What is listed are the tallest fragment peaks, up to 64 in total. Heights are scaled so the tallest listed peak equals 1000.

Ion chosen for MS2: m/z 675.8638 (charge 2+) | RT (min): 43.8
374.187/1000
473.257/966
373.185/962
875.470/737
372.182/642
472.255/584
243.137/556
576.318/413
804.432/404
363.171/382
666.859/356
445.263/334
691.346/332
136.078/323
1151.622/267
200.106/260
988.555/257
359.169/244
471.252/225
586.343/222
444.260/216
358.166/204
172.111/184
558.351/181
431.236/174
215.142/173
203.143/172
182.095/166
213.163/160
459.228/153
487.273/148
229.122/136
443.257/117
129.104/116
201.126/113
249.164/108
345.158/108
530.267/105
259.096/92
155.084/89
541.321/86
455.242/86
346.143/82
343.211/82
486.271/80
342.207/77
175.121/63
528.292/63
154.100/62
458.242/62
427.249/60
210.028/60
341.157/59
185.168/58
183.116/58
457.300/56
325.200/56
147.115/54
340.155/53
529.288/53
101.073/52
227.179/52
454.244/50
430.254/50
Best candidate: QAYIALDGTGVSR (0.99)
PTMs: none
Molecular formula: C58H95N17O20
Theoretical neutral mass: 1349.6939 Da
Explained intensity: 35%
Bonds covered: 7 of 12
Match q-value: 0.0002
Protein: D-alanine--D-alanine ligase (ddl, A0A1D2KKK7)
Stretches of unproven order: Q1-A2, G8-S12
Peak labels:
mz,ion
175.121,y1
576.318,y6
691.346,y7
804.432,y8
875.470,y9
988.555,y10
1151.622,y11
200.106,b2
363.171,b3
343.211,y3-H2O
486.271,y10-NH3++
182.095,b2-H2O
345.158,b3-H2O
346.143,b3-NH3
458.242,b4-H2O
459.228,b4-NH3
529.288,b5-H2O
530.267,b5-NH3
101.073,a1
172.111,a2
666.859,p-H2O++
136.078,Imm-Y

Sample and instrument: Sample details: material: bacterial cells; medium: meat simulation medium; time: exponential growth phase. Digested with trypsin. Spectra were acquired by HCD fragmentation; the instrument was Q Exactive HF-X.